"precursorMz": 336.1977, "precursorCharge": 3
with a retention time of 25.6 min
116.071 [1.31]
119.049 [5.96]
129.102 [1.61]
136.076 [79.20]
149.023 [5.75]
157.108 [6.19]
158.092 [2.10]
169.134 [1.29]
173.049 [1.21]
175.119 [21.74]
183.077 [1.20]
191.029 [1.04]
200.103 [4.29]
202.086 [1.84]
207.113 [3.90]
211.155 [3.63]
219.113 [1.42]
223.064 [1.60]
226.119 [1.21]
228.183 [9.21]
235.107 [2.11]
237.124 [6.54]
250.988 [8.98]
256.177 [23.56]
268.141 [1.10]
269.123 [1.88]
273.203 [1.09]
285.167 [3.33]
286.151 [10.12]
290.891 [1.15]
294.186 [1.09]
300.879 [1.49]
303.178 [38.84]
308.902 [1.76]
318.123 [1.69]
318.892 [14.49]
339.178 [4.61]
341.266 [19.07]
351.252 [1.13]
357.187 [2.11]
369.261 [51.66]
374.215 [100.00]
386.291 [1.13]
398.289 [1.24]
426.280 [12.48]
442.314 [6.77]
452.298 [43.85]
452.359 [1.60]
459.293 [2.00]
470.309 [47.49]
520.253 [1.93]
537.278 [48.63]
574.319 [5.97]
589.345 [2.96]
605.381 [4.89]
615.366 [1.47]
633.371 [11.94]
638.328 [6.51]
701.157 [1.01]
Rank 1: RVITYAQR
Probability: 0.99
Alternative assignments: n/a
PTMs: none; Molecular formula: C44H75N15O12; Monoisotopic mass: 1005.5720 Da; Precursor mass error: -0.7 ppm; Protein match: Fer3-like protein (FERD3L, Q96RJ6); Position in protein: 96-103; Taxon: Homo sapiens; Precursor neutral mass: 1005.571 Da; Stretches of unproven order: R1-V2
Explained peaks:
ion	m/z
immonium Y	136.076
y1-H2O	157.108
y1-NH3	158.092
y1	175.119
int AQ	200.103
int YA-CO	207.113
a2	228.183
int YA	235.107
b2	256.177
y2-H2O	285.167
y2-NH3	286.151
y2	303.178
a3	341.266
b3-H2O	351.252
y3-NH3	357.187
b3	369.261
y3	374.215
a4	442.314
b4-H2O	452.298
b4	470.309
y4-NH3	520.253
y4	537.278
a5	605.381
b5-H2O	615.366
b5	633.371
y5	638.328

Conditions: The sample originates from Homo sapiens. Digestion of the proteins employed trypsin. Fragmentation was carried out by HCD.